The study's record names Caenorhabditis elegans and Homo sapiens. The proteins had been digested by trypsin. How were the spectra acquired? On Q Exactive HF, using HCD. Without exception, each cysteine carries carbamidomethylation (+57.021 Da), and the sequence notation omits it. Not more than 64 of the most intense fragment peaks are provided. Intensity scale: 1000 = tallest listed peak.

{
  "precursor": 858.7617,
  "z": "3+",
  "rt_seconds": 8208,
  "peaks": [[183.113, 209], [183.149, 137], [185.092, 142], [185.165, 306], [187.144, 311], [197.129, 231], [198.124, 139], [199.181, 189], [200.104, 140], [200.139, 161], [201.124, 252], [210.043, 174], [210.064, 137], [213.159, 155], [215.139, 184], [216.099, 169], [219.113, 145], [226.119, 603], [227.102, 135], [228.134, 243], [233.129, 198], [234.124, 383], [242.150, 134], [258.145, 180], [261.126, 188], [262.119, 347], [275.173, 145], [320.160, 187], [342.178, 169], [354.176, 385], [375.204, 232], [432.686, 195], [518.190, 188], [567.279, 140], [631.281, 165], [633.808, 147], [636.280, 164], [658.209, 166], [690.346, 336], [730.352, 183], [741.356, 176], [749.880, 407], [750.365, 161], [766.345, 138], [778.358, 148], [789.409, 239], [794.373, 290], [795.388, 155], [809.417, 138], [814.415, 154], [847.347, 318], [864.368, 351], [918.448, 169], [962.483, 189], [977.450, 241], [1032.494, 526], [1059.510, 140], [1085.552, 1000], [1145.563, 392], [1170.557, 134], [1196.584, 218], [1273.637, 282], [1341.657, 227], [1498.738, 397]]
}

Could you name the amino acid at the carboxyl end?
Lysine, K.

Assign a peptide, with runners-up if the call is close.
M(ox)LNNFNNIVPQQLNEVENTAQK - 99%

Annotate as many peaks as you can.
1032.49: y(9), 749.88: y(13)++, 1498.74: y(13), 1145.56: y(10), 354.18: internal PQQ, 864.37: b(7), 690.35: y(6), 847.35: b(7)-NH3, 1273.64: y(11), 977.45: b(8), 789.41: y(7), 197.13: b(2)-CH4SO, 233.13: a(2), 261.13: b(2), 258.15: y(2)-NH3, 741.36: y(13)-NH3++, 918.45: y(8), 342.18: internal LNN, 636.28: b(5), 275.17: y(2)

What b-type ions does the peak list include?
b2, b5, b7 and b8.

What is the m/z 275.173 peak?
The ion y(2) gives the peak at m/z 275.173; it corresponds to the last 2 residues (QK), charge 1+.